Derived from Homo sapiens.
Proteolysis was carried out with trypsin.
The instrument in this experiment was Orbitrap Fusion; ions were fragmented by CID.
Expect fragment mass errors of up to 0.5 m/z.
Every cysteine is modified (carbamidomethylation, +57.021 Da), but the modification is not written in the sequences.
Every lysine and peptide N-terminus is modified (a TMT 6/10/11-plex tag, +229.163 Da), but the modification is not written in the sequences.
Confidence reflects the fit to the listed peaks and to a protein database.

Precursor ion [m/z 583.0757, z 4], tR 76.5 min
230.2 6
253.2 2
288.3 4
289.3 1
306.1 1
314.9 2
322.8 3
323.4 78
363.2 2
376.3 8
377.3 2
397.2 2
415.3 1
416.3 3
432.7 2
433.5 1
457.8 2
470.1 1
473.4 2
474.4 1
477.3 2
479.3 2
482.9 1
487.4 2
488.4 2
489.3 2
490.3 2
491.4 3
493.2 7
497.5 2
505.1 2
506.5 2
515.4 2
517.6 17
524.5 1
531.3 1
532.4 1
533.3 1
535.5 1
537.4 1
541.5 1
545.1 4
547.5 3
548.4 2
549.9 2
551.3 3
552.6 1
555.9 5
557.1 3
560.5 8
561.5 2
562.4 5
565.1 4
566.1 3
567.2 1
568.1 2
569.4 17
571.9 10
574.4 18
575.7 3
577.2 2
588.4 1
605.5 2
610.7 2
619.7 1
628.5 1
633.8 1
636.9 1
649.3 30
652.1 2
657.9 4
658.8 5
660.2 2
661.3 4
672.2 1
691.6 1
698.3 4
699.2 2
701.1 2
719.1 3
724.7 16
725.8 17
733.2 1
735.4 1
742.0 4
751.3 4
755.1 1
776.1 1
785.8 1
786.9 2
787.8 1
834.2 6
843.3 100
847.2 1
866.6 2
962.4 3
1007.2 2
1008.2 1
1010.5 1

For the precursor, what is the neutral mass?
2328.274 Da [(m/z − 1.00728) × 4].

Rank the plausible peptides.
SKFCEADVSSDLRK, almost certain

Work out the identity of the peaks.
323.4 [y3(2+)], 376.3 [y1], 377.3 [y1 M+1], 517.6 [y7(2+)], 649.3 [b7(2+)], 742.0 [b9(2+)], 843.3 [b11(2+)], 1007.2 [y13(2+)]

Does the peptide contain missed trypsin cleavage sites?
2 skipped, after K2 and R13.